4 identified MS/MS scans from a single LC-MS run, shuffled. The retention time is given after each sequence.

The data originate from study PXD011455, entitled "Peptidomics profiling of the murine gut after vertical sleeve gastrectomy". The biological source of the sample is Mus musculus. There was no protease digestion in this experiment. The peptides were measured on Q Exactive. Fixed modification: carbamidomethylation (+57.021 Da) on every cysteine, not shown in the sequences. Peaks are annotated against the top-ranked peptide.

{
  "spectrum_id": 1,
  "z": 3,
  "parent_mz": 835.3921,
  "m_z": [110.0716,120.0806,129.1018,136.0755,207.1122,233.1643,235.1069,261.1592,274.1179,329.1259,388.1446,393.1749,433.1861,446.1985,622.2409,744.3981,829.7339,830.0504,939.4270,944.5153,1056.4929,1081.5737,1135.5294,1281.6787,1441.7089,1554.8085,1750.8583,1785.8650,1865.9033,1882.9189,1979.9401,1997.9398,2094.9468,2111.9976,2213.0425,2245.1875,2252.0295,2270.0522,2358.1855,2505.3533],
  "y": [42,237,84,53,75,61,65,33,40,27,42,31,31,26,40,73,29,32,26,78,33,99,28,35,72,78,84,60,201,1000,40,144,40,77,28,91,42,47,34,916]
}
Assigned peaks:
m/z 110.0716: immonium H
m/z 120.0806: immonium F
m/z 207.1122: a2+
m/z 235.1069: b2+
m/z 274.1179: b3-H2O+
m/z 329.1259: internal-PCA
m/z 388.1446: internal-GTND
m/z 393.1749: b4+
m/z 446.1985: y5+
m/z 622.2409: b6+
m/z 744.3981: y8+
m/z 944.5153: y10+
m/z 1056.4929: y20++
m/z 1081.5737: y11+
m/z 1135.5294: y22++
m/z 1281.6787: y13+
m/z 1441.7089: y14+
m/z 1554.8085: y15+
m/z 1785.8650: y17+
m/z 1865.9033: y18-NH3+
m/z 1882.9189: y18+
m/z 1979.9401: y19-H2O+
m/z 1997.9398: y19+
m/z 2094.9468: y20-NH3+
m/z 2111.9976: y20+
m/z 2213.0425: y21+
m/z 2252.0295: y22-H2O+
m/z 2270.0522: y22+
Candidate: FSGTNDPCALCSLHSIGKIGGAQN, 99%
RT: 49.0 min

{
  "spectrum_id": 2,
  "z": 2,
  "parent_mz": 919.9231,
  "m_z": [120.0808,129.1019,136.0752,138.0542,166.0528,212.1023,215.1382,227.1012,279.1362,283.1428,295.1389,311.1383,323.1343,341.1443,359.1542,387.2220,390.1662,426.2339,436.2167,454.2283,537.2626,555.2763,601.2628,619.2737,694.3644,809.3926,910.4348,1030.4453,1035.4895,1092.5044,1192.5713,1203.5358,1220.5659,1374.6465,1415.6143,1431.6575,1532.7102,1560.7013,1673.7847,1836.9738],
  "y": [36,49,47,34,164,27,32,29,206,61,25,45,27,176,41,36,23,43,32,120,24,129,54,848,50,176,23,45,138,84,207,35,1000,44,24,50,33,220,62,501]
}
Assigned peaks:
m/z 120.0808: immonium F
m/z 136.0752: immonium Y
m/z 166.0528: y1+
m/z 212.1023: internal-PGG
m/z 215.1382: y2-CH4SO+
m/z 227.1012: internal-PE
m/z 279.1362: y2+
m/z 283.1428: a2+
m/z 311.1383: b2+
m/z 341.1443: internal-PGGE
m/z 390.1662: y3-H2O+
m/z 454.2283: internal-PGGEL
m/z 555.2763: y6-CH4SO+
m/z 601.2628: y6-H2O+
m/z 619.2737: y6+
m/z 694.3644: b5+
m/z 809.3926: b6+
m/z 1030.4453: y10+
m/z 1035.4895: b8+
m/z 1092.5044: b9+
m/z 1192.5713: a10+
m/z 1203.5358: b10-NH3+
m/z 1220.5659: b10+
m/z 1374.6465: b12+
m/z 1415.6143: y13+
m/z 1431.6575: b13+
m/z 1532.7102: a14+
m/z 1560.7013: b14+
m/z 1673.7847: b15+
Candidate: FYLNRDPEGQPGGELM(ox), 99%
RT: 47.0 min

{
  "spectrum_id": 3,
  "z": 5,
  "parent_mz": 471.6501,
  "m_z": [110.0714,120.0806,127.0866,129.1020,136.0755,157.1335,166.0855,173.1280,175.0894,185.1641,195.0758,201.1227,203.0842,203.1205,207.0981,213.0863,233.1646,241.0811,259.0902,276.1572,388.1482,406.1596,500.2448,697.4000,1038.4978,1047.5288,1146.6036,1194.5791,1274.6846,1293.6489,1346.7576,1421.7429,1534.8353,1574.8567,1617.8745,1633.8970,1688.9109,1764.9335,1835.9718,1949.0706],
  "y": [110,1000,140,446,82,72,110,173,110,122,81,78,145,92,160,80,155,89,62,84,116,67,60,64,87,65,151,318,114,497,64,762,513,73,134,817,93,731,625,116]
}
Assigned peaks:
m/z 110.0714: immonium H
m/z 120.0806: immonium F
m/z 175.0894: internal-AM-CO
m/z 203.0842: internal-AM
m/z 241.0811: b2-H2O+
m/z 259.0902: b2+
m/z 276.1572: y2+
m/z 388.1482: b3-H2O+
m/z 406.1596: b3+
m/z 500.2448: y4+
m/z 1038.4978: y9+
m/z 1194.5791: y11+
m/z 1293.6489: y12+
m/z 1421.7429: y13+
m/z 1534.8353: y14+
m/z 1633.8970: y15+
m/z 1764.9335: y16+
m/z 1835.9718: y17+
m/z 1949.0706: y18+
Candidate: EEFLAMVIKVGVASHKDSHKE, 99%
RT: 48.8 min

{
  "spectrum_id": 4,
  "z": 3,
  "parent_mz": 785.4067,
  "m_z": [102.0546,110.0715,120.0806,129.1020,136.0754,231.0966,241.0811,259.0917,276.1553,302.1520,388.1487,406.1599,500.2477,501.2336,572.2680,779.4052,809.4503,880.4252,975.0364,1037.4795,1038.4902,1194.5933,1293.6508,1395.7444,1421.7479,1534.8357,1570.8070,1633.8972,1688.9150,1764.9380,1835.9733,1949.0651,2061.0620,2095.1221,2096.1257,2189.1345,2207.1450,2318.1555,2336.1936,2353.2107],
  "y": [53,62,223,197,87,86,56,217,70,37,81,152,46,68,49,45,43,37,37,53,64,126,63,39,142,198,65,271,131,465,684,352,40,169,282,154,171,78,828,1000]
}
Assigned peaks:
m/z 102.0546: a1+
m/z 110.0715: immonium H
m/z 120.0806: immonium F
m/z 231.0966: a2+
m/z 241.0811: b2-H2O+
m/z 259.0917: b2+
m/z 276.1553: y2+
m/z 302.1520: internal-AMV
m/z 388.1487: b3-H2O+
m/z 406.1599: b3+
m/z 500.2477: y4+
m/z 501.2336: b4-H2O+
m/z 572.2680: b5-H2O+
m/z 779.4052: p-H2O+++
m/z 880.4252: y7+
m/z 975.0364: y18++
m/z 1038.4902: y9+
m/z 1194.5933: y11+
m/z 1293.6508: y12+
m/z 1421.7479: y13+
m/z 1534.8357: y14+
m/z 1633.8972: y15+
m/z 1764.9380: y16+
m/z 1835.9733: y17+
m/z 1949.0651: y18+
m/z 2061.0620: b19-H2O+
m/z 2096.1257: y19+
m/z 2189.1345: b20-H2O+
m/z 2207.1450: b20+
Candidate: EEFLAMVIKVGVASHKDSHKE, 90%
RT: 48.4 min